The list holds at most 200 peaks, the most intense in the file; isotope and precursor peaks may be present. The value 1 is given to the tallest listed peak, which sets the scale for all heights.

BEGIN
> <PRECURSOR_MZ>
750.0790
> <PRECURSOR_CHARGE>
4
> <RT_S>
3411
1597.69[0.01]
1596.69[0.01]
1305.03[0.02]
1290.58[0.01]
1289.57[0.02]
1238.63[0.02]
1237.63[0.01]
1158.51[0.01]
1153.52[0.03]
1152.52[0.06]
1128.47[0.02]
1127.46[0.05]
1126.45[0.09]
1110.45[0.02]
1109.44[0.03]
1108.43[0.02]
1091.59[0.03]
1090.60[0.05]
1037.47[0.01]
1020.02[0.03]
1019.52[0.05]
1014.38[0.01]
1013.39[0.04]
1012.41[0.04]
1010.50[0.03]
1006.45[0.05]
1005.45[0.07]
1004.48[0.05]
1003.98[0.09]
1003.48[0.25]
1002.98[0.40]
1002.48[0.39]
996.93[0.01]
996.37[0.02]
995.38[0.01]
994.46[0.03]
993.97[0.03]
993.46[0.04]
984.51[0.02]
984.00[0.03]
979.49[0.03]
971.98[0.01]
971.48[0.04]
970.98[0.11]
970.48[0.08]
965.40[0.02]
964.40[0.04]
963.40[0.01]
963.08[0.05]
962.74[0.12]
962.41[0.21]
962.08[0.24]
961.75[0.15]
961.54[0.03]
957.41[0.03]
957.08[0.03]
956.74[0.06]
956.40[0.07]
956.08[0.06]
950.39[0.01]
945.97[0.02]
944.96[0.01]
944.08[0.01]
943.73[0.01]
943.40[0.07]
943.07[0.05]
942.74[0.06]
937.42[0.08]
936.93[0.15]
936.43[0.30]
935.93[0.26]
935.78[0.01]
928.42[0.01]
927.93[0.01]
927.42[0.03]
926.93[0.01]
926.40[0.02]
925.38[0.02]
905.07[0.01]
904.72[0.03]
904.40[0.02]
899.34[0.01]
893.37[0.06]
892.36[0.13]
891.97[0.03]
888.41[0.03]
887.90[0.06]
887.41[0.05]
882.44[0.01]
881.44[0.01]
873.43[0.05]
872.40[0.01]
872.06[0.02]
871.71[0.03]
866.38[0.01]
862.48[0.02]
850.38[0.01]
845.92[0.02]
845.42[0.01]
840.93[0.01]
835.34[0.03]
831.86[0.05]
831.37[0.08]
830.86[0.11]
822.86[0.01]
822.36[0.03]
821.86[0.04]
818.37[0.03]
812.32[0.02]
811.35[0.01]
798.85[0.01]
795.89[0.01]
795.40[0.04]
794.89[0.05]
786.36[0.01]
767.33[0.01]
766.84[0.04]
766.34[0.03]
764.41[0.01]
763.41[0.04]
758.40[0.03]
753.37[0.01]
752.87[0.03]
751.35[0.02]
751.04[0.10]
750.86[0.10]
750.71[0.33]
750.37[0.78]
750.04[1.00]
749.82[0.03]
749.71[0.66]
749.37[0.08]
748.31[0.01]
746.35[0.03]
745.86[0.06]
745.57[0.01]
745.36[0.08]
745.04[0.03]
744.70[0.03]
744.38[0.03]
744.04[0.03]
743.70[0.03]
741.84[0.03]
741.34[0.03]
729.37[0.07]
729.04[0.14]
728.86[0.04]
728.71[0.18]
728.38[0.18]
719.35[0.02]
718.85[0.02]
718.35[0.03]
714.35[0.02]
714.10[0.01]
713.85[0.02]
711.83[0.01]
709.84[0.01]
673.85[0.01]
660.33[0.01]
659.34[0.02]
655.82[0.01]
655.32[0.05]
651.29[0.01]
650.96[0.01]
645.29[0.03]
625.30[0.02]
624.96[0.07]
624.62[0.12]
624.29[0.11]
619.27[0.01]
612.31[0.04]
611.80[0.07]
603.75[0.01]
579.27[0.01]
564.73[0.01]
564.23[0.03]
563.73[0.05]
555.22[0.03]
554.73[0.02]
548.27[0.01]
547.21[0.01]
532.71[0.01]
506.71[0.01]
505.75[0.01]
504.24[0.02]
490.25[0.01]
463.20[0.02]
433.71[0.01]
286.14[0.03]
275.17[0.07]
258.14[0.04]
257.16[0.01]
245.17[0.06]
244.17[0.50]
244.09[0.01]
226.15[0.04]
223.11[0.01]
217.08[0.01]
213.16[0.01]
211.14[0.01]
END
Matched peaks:
  275.17 y2 +QK
  504.24 y4 +ND
  619.27 y5 +D
  748.31 y6 +E
  835.34 y7 +S
  892.36 y8 +G
  1005.45 y9 +I
  1152.52 y10 +F
  1289.57 y11 +H
  645.29 y11(2+)
  766.34 y13(2+) +NQ
  830.86 y14(2+) +E
  887.41 y15(2+) +L
  935.93 y16(2+) +P
  624.29 y16(3+)
  904.40 y23(3+)
  942.74 y24(3+) +D
  961.75 y25(3+) +G
  286.14 b3 +IGD
  925.38 b8
  463.20 b8(2+)
  1012.41 b9 +S
  506.71 b9(2+)
  1126.45 b10 +N
  563.73 b10(2+)
  257.16 y2-H2O
  821.86 y14-H2O(2+)
  926.93 y16-H2O(2+)
  927.42 y16-NH3(2+)
  995.38 b9-NH3
  1109.44 b10-NH3
  554.73 b10-H2O(2+)
  555.22 b10-NH3(2+)
  603.75 b11-NH3(2+)
  258.14 a3
  745.57 precursor-NH3(4+)
  719.35 internal PLENQH
  564.23 b10(2+)+i
  564.73 b10(2+)+2i
  624.62 y16(3+)+i
  624.96 y16(3+)+2i
  625.30 y16(3+)+3i
  766.84 y13(2+)+i
  822.36 y14-H2O(2+)+i
  822.86 y14-H2O(2+)+2i
  831.37 y14(2+)+i
  831.86 y14(2+)+2i
  887.90 y15(2+)+i
  893.37 y8+i
  927.93 y16-NH3(2+)+i
  928.42 y16-NH3(2+)+2i
  936.43 y16(2+)+i
  936.93 y16(2+)+2i
  937.42 y16(2+)+3i
  943.07 y24(3+)+i
  943.40 y24(3+)+2i
  943.73 y24(3+)+3i
  962.08 y25(3+)+i
  962.41 y25(3+)+2i
  962.74 y25(3+)+3i
  1006.45 y9+i
  1110.45 b10-NH3+i
  1127.46 b10+i
  1128.47 b10+2i
  1153.52 y10+i
  1290.58 y11+i
Top candidate: IGDVC[Carbamidomethyl]HENSNPLENQHFIGSEDNDQK isolated at M+1
Reliability: toss-up
Not ruled out: IGDVC[Carbamidomethyl]HENSN[Deamidated]PLENQHFIGSEDNDQK (long shot)
From protein: Zinc finger and BTB domain-containing protein 38 (ZBTB38, Q8NAP3) | Position in protein: 1158-1183 | Protein's organism: Homo sapiens | Measured neutral mass: 2996.287 Da (M+1 peak)

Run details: Species: Homo sapiens. Enzyme: trypsin. Fragmented by HCD.